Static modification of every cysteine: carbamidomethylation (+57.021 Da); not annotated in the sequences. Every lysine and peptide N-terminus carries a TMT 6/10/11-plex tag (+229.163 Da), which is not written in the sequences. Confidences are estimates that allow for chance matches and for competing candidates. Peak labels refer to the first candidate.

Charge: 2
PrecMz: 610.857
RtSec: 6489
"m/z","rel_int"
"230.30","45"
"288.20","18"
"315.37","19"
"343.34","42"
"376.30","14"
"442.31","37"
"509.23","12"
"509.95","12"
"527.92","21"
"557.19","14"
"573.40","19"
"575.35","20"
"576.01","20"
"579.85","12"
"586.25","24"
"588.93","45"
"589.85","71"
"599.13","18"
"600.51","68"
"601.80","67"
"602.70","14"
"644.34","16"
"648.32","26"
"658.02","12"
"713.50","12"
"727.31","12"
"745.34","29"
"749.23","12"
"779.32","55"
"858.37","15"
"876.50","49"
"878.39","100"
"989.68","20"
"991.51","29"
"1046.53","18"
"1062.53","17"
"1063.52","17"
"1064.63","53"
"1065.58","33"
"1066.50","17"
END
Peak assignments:
m/z 648.32: y6
m/z 779.32: y7
m/z 878.39: y8
m/z 343.34: b1
m/z 442.31: b2
m/z 573.40: b3
m/z 644.34: b4
m/z 745.34: b5
m/z 876.50: b6
m/z 989.68: b7
m/z 1046.53: b8
m/z 858.37: b6-H2O
m/z 315.37: a1
m/z 601.80: parent-H2O^2
Peptide candidates: {"LVMATMIGR": "99%"}
Matched intensity: 44% | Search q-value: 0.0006 | From protein: Ubiquitin carboxyl-terminal hydrolase 7 (PAPYR_10420, A0ABQ8UAX6) | Observed mass: 1219.699 Da

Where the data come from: Organism(s): Paratrimastix pyriformis. Recorded for this sample: material: cells; tmt channels: differential centrifugation subcellular fractions (LOPIT). enzyme=trypsin. Acquired on Orbitrap Fusion with CID. Fragments were measured at unit resolution, so match them within 0.5 m/z.